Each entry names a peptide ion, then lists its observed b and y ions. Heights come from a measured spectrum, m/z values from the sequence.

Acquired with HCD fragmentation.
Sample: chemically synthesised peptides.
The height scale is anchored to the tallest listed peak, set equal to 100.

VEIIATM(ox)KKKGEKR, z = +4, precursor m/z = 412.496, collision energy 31
(175.119, 11) [y1]
(229.118, 30) [b2]
(245.143, 1) [y4++]
(303.214, 15) [y2]
(309.190, 2) [y5++]
(340.871, 1) [y8+++]
(342.202, 2) [b3]
(373.238, 2) [y6++]
(374.553, 3) [y9+++]
(398.233, 12) [y10+++]
(432.257, 1) [y3]
(435.927, 22) [y11+++]
(437.285, 4) [y7++]
(455.286, 1) [b4]
(473.622, 11) [y12+++]
(489.278, 13) [y4]
(510.803, 7) [y8++]
(516.636, 3) [y13+++]
(561.327, 25) [y9++]
(596.845, 100) [y10++]
(617.373, 8) [y5]
(653.387, 47) [y11++]
(709.929, 1) [y12++]
(745.468, 5) [y6]
(873.563, 2) [y7]

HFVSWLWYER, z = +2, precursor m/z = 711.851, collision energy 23
(175.119, 8) [y1]
(285.135, 87) [b2]
(384.203, 23) [b3]
(467.225, 3) [y3]
(471.235, 9) [b4]
(643.322, 2) [y9++]
(653.304, 12) [y4]
(657.314, 5) [b5]
(766.388, 12) [y5]
(770.398, 10) [b6]
(952.468, 10) [y6]
(956.478, 4) [b7]
(1039.500, 45) [y7]
(1138.568, 100) [y8]
(1248.584, 6) [b9]
(1285.636, 43) [y9]

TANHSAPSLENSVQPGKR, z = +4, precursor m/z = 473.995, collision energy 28
(173.092, 5) [b2]
(175.119, 9) [y1]
(212.601, 1) [b4++]
(229.148, 9) [y4++]
(256.117, 1) [b5++]
(291.635, 4) [b6++]
(293.177, 4) [y5++]
(303.214, 1) [y2]
(340.162, 6) [b7++]
(342.711, 4) [y6++]
(360.235, 4) [y3]
(376.544, 2) [y10+++]
(383.678, 7) [b8++]
(386.227, 13) [y7++]
(424.194, 5) [b4]
(437.905, 28) [y12+++]
(440.220, 3) [b9++]
(443.249, 35) [y8++]
(457.288, 100) [y4]
(504.741, 4) [b10++]
(507.770, 41) [y9++]
(511.226, 10) [b5]
(561.762, 2) [b11++]
(564.312, 11) [y10++]
(574.296, 5) [y16+++]
(582.263, 44) [b6]
(585.347, 41) [y5]
(597.975, 2) [y17+++]
(605.278, 5) [b12++]
(607.828, 21) [y11++]
(656.354, 22) [y12++]
(684.415, 9) [y6]
(691.873, 3) [y13++]
(735.389, 2) [y14++]
(766.348, 20) [b8]
(767.368, 6) [b15++]
(771.447, 9) [y7]
(879.432, 6) [b9]
(885.490, 8) [y8]
(1008.474, 3) [b10]
(1014.533, 3) [y9]

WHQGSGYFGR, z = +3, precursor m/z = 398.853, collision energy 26
(175.119, 7) [y1]
(190.108, 11) [y3++]
(232.140, 34) [y2]
(255.116, 1) [b4++]
(271.640, 6) [y4++]
(298.632, 1) [b5++]
(324.146, 10) [b2]
(327.143, 1) [b6++]
(379.209, 100) [y3]
(408.675, 1) [b7++]
(452.204, 3) [b3]
(504.736, 2) [y9++]
(509.226, 3) [b4]
(542.272, 14) [y4]
(596.258, 2) [b5]
(599.294, 19) [y5]
(653.279, 18) [b6]
(686.326, 1) [y6]
(743.347, 1) [y7]
(816.342, 7) [b7]

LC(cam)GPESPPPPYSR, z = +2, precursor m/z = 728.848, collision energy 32
(175.119, 2) [y1]
(262.151, 2) [y2]
(274.122, 10) [b2]
(331.143, 4) [b3]
(358.690, 4) [y6++]
(407.216, 21) [y7++]
(425.214, 1) [y3]
(428.196, 1) [b4]
(450.732, 1) [y8++]
(522.267, 7) [y4]
(557.239, 1) [b5]
(563.780, 5) [y10++]
(592.291, 2) [y11++]
(619.320, 18) [y5]
(644.271, 2) [b6]
(672.306, 1) [y12++]
(716.373, 33) [y6]
(741.324, 1) [b7]
(813.425, 100) [y7]
(838.376, 1) [b8]
(900.457, 27) [y8]
(935.429, 1) [b9]
(1029.500, 5) [y9]
(1126.553, 9) [y10]
(1183.574, 26) [y11]
(1343.605, 1) [y12]